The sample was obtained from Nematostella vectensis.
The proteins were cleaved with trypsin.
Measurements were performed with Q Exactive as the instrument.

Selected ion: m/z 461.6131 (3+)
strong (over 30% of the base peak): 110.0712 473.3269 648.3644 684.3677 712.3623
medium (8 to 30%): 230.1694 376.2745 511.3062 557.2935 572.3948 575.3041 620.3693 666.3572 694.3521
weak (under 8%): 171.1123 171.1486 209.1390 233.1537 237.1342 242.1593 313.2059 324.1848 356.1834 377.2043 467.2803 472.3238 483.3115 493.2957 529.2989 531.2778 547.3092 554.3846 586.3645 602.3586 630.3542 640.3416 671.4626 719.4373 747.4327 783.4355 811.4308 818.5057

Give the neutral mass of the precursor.
Taking the proton mass 1.00728 off the m/z and then multiplying by 3 gives 1381.817 Da.

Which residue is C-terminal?
Lysine (K)

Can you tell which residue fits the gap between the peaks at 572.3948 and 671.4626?
Delta = 99.0678; match: valine (V) (residue mass 99.0684).

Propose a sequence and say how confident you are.
(+229.16)-M(+15.99)PTHVVPK(+229.16)
Estimated confidence: 99%

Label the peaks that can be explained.
376.2745 [y(1)]; 473.3269 [y(2)]; 572.3948 [y(3)]; 671.4626 [y(4)]; 377.2043 [b(1)]; 575.3041 [b(3)]; 712.3623 [b(4)]; 811.4308 [b(5)]; 554.3846 [y(3)-H2O]; 511.3062 [b(3)-CH4SO]; 557.2935 [b(3)-H2O]; 648.3644 [b(4)-CH4SO]; 694.3521 [b(4)-H2O]; 747.4327 [b(5)-CH4SO]; 547.3092 [a(3)]; 684.3677 [a(4)]; 783.4355 [a(5)]; 209.1390 [int. HV-CO]; 237.1342 [int. HV]; 110.0712 [immonium H]; 230.1694 [cleaved tag]

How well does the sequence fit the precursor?
Since the calculated m/z is 461.6125, the error works out to +1.3 ppm.

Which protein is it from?
UMOD/GP2/OIT3-like D8C domain-containing protein (NEMVEDRAFT_v1g242253, A7S1S9), residues 66 to 73.